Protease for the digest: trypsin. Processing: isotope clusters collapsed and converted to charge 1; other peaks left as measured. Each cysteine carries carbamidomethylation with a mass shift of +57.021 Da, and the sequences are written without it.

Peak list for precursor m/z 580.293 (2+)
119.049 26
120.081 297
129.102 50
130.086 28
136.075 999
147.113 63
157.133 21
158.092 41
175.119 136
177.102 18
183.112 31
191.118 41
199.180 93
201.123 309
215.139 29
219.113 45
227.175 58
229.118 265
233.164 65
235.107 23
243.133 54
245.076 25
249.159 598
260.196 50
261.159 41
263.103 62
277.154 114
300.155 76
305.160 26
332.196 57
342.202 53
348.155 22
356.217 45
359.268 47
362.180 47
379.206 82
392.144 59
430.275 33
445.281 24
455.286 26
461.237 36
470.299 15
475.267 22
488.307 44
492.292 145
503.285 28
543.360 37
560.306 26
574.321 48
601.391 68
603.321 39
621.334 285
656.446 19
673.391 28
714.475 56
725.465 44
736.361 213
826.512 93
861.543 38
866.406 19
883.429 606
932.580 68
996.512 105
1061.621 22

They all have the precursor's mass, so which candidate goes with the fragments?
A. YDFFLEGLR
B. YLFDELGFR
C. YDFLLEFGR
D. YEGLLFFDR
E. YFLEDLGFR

Which one? B, YLFDELGFR.

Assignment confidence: almost certain
Peak annotations: 136.08 is Y immonium; 883.43 is y7; 249.16 is a2; 120.08 is F immonium; 621.33 is y5; 736.36 is y6; 492.29 is y4; 175.12 is y1; 277.15 is b2; 996.51 is y8; 379.21 is y3; 300.16 is int(ELG); 233.16 is int(LF-CO); 263.10 is int(FD); 392.14 is int(FDE); 243.13 is int(EL); 362.18 is y3-NH3; 261.16 is int(LF); 158.09 is y1-NH3; 603.32 is y5-H2O; 215.14 is int(EL-CO); 305.16 is y2-NH3; 245.08 is int(DE); 235.11 is int(FD-CO); 475.27 is y4-NH3; 866.41 is y7-NH3